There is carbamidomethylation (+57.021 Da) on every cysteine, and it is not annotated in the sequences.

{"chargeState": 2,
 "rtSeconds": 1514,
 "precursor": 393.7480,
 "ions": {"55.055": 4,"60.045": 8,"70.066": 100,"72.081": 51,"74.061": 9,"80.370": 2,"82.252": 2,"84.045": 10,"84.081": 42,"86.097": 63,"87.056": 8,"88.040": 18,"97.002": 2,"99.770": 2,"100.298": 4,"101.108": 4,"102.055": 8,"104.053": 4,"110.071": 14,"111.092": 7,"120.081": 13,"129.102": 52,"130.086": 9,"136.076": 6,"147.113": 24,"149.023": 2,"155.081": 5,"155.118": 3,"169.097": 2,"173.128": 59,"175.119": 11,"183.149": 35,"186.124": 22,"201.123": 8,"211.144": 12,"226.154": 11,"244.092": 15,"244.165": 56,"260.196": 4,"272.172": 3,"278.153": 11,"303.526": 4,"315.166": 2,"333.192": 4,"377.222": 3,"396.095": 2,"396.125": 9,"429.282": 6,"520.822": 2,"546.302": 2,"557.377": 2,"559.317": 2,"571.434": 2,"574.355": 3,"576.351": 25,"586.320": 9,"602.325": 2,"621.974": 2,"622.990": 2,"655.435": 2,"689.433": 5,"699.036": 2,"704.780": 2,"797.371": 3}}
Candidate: PLFGKPK - 98%
Precursor error: +1.9 ppm
Explained intensity: 58%
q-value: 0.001
Protein match: Calcium-binding protein 39-like (G4VB16)
Location: 2-8
Organism: Schistosoma mansoni
Residues whose order the peaks leave open: G4-K5
Fragment matches:
y1+ +K	147.113
y2+ +P	244.165
y4+ +GK	429.282
y5+ +F	576.351
y6+ +L	689.433
b2+ +PL	211.144
y1-H2O+	129.102
y1-NH3+	130.086
y2-H2O+	226.154
a2+	183.149
internal GK	186.124
internal FGK	333.192
Imm-P	70.066
Imm-K-NH3	84.081
Imm-L/I	86.097
Imm-K	101.108
Imm-F	120.081

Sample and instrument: The sample comes from Schistosoma mansoni. The study maps the proteins of the esophagus and gut of adult Schistosoma mansoni to find vaccine candidates targeted by protective immunity. Dissected esophageal fragments and male heads were compared by shotgun proteomics with the posterior third of the male body, used as a reference proteome for relative quantification. Sample details: material: esophageal fragment; time: adult, 45 days after mouse infection. Protein digestion was performed with trypsin.